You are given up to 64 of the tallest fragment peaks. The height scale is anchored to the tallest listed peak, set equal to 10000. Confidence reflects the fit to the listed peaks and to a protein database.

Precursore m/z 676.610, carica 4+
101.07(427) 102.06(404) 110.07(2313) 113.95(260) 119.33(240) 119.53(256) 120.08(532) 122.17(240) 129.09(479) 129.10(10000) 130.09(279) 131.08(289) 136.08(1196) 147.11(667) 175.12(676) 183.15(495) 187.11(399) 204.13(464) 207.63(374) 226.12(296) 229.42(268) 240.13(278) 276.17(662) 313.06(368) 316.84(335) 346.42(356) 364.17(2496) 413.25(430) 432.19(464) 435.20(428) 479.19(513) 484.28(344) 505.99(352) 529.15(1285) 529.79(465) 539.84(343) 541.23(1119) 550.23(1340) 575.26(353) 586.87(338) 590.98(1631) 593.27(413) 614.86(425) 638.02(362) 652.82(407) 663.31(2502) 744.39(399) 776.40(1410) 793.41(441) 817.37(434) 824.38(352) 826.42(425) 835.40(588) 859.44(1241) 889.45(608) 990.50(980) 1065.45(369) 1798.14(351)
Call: KVESTKTDSRDKPLKDVIIADC[+57.0215]GK, 90%
Share of listed intensity explained: 48%
Bonds covered: 9 of 23
Protein's organism: Homo sapiens
Residues the ladder does not order: K1-D8, S9-K15, D16-V17
Peak identities: imm E at 102.06; y1-H2O at 129.10; y1-NH3 at 130.09; y1 at 147.11; y2-NH3 at 187.11; y2 at 204.13; y3 at 364.17; y4 at 479.19; y5 at 550.23; y6 at 663.31; y7 at 776.40; b8 at 889.45; y9 at 990.50

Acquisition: The specimen is from Homo sapiens. Recorded for this sample: material: primary fibroblasts; treatment: untreated control; extract: nuclear protein fraction; method: LC-MS/MS Q Exactive, data-dependent, label-free. The protease here was trypsin. Fragmentation | HCD.